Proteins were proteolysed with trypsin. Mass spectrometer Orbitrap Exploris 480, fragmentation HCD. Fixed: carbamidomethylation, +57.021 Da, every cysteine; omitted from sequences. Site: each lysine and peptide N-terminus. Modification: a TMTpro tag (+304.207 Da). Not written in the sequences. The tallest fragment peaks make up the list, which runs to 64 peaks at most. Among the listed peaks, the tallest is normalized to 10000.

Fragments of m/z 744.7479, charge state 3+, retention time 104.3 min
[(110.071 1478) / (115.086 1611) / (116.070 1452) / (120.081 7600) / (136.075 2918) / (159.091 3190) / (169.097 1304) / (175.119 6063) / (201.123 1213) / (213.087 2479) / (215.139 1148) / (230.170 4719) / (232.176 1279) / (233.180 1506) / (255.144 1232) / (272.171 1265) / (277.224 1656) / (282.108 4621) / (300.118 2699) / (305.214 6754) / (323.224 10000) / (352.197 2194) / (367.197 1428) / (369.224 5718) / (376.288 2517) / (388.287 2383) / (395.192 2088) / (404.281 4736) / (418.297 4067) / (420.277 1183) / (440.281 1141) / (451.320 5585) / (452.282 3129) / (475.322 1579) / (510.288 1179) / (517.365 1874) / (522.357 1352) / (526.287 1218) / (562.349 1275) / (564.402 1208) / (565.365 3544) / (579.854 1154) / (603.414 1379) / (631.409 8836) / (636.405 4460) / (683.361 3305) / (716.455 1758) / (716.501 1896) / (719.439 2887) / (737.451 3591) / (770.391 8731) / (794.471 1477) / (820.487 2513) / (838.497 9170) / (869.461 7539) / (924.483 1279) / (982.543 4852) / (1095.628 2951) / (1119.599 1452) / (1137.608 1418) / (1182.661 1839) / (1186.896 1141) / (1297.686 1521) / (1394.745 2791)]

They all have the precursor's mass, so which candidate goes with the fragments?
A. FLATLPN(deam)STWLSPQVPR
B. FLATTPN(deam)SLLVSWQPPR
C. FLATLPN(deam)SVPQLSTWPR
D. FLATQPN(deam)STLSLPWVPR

Option B.

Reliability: confident, 98%
Ions assigned: 838.497 -> b5 | 770.391 -> y6 | 120.081 -> imm. F | 869.461 -> y7 | 305.214 -> whole tag | 175.119 -> y1 | 369.224 -> y3 | 982.543 -> y8 | 282.108 -> PN(deam)S-H2O internal | 636.405 -> b3 | 737.451 -> b4 | 565.365 -> b2 | 683.361 -> y5 | 159.091 -> imm. W | 452.282 -> b1 | 1095.628 -> y9 | 719.439 -> b4-H2O | 1394.745 -> y12 | 300.118 -> PN(deam)S internal | 820.487 -> b5-H2O | 213.087 -> PN(deam) internal | 352.197 -> y3-NH3 | 1182.661 -> y10 | 1297.686 -> y11 | 1119.599 -> b8-H2O | 1137.608 -> b8 | 272.171 -> y2 | 255.144 -> y2-NH3 | 526.287 -> PN(deam)SLL internal | 201.123 -> SL internal